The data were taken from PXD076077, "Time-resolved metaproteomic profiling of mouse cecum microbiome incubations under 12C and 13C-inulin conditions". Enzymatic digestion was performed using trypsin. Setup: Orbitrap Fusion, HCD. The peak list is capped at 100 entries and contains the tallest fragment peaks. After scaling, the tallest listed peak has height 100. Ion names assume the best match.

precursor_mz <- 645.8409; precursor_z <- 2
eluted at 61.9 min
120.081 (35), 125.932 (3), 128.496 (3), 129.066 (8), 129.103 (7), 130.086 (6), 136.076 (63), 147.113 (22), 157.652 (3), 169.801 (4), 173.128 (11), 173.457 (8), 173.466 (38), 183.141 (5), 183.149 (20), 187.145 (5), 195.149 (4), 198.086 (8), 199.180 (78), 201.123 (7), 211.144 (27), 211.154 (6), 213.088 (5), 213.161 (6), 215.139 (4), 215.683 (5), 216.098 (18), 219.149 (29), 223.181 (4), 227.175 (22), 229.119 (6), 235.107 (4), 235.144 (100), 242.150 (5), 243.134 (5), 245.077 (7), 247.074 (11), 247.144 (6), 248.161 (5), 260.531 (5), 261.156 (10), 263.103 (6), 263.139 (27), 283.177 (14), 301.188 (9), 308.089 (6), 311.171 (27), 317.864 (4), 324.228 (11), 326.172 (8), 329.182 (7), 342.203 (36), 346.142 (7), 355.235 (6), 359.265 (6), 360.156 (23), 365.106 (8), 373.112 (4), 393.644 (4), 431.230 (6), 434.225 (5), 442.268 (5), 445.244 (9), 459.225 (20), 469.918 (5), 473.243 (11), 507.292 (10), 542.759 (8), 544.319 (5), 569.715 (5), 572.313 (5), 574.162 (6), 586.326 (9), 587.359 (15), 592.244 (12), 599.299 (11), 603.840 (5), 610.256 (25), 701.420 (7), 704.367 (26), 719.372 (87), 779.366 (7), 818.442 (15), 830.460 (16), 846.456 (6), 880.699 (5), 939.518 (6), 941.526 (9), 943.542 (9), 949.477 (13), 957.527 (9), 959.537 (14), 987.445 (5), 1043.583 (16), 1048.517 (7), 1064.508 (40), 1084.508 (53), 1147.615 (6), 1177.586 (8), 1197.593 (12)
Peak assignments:
- 120.081: imm. F
- 129.103: y1-H2O+
- 130.086: y1-NH3+
- 147.113: y1+
- 199.180: a2+
- 227.175: b2+
- 261.156: y2+
- 342.203: b3+
- 346.142: internal-DMV
- 360.156: internal-LDM
- 459.225: internal-LDMV
- 473.243: b4+
- 507.292: y4+
- 544.319: a5+
- 572.313: b5+
- 719.372: y6+
- 818.442: y7+
- 949.477: y8+
- 1064.508: y9+
- 1177.586: y10+
Proposed peptide: ILDMVPDFVNK
Assignment confidence: very strong
Precursor error: -1.3 ppm
Intensity explained: 33%
Cleavages seen: 8 of 10
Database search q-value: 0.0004
Residues whose order the peaks leave open: P6-D7, F8-V9